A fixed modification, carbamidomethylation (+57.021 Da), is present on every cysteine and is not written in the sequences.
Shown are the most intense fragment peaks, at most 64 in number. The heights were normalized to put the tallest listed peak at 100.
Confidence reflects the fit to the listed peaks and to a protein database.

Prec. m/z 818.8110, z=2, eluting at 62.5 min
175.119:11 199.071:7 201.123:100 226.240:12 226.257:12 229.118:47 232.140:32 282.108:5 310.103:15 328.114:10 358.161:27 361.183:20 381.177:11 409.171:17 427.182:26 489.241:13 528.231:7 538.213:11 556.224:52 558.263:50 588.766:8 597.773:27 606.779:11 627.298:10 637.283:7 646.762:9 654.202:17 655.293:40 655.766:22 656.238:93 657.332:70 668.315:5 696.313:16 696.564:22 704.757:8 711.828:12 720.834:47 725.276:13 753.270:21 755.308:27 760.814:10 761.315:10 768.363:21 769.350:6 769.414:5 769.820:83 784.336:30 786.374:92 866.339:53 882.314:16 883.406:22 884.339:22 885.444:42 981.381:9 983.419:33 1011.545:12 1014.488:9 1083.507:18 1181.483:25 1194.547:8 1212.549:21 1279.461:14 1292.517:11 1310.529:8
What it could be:
1) DIES[Phospho]EVEVS[Phospho]QEGR - 99%
Elemental formula: C59H99N17O33P2; Theoretical neutral mass: 1635.6066 Da; Bonds covered: 10 of 12; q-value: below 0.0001
Peaks accounted for: 201.123: a2 | 656.238: y5 | 786.374: y7-H3PO4 | 769.820: precursor-H3PO4++ | 657.332: y6-H3PO4 | 866.339: y7-H2O | 556.224: b5-H3PO4 | 558.263: y5-H3PO4 | 229.118: b2 | 885.444: y8-H3PO4 | 655.293: b6-H3PO4 | 983.419: y8 | 232.140: y2 | 784.336: b7-H3PO4 | 358.161: b3 | 755.308: y6 | 427.182: b4-H3PO4 | 1181.483: y10-H3PO4 | 655.766: y11-H3PO4++ | 883.406: b8-H3PO4 | 753.270: b6 | 361.183: y3 | 654.202: b5 | 882.314: b7 | 1279.461: y10 | 489.241: y4 | 725.276: a6 | 175.119: y1 | 1014.488: y9-H3PO4 | 981.381: b8 | 704.757: y11++ | 1310.529: y11-H3PO4

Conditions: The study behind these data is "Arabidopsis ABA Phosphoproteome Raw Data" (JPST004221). Source species: Arabidopsis thaliana. Sample details: strain: Col-0; genotype: wild type; material: root; treatment: abscisic acid (ABA); dose: 50 µM; time: 0 min; extract: phosphopeptide enrichment (HAMMOC). Protease used: trypsin. These are HCD spectra acquired on Q Exactive.